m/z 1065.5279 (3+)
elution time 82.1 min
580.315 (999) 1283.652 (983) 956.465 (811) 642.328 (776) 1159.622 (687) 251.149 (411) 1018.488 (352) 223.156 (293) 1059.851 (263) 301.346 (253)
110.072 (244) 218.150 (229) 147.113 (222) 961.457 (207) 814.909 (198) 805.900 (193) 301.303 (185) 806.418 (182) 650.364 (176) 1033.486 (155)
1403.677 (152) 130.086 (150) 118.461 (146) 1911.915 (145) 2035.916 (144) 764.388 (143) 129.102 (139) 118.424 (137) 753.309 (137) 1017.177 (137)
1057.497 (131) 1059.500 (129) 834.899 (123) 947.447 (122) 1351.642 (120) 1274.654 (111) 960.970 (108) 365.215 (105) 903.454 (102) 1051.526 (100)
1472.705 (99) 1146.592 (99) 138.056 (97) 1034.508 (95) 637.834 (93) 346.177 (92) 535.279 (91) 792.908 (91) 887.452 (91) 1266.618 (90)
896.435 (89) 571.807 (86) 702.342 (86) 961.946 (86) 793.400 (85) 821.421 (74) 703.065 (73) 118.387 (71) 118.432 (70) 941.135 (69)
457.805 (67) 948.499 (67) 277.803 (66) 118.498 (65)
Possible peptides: {"HLNQGVRTYVDPFTYEDPNQAVREFAK": "very strong, 99%"}
PTMs: none; Molecular formula: C143H212N40O44; Precursor mass error: +1.2 ppm; Share of listed intensity explained: 75%; Cleavages seen: 13 of 26; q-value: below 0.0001; Species: Mus musculus; Order not shown by the fragments: H1-L2, N3-Q4, G5-Y9, V10-D11, P12-F13, P18-V22, R23-E24
Fragment assignments:
110.07	imm. H
129.10	y1-H2O
130.09	y1-NH3
147.11	y1
218.15	y2
223.16	a2
251.15	b2
346.18	internal PFT
365.22	y3
535.28	b9 2+
571.81	y10-NH3 2+
580.32	y10 2+
637.83	y11 2+
642.33	b11 2+
650.36	y5
702.34	y12 2+
753.31	internal PFTYED
764.39	b13 2+
805.90	b14-H2O 2+
814.91	b14 2+
887.45	b15-H2O 2+
896.44	b15 2+
947.45	y16-H2O 2+
956.47	y16 2+
960.97	b16 2+
1018.49	b17 2+
1051.53	b9-H2O
1059.85	p-NH3 3+
1159.62	y10
1266.62	b11-NH3
1274.65	y11
1283.65	b11
1351.64	y23 2+
1403.68	y12
1472.71	y25 2+
1911.92	y16
2035.92	b17

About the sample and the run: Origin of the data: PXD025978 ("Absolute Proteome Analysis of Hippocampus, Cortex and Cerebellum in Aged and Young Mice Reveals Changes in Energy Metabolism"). Source organism: Mus musculus. Conditions of this sample: strain: C57BL/10J; extract: SDS lysate, MED FASP LysC and trypsin digest. The sample was digested using trypsin. Mass spectrometer Q Exactive HF, fragmentation HCD.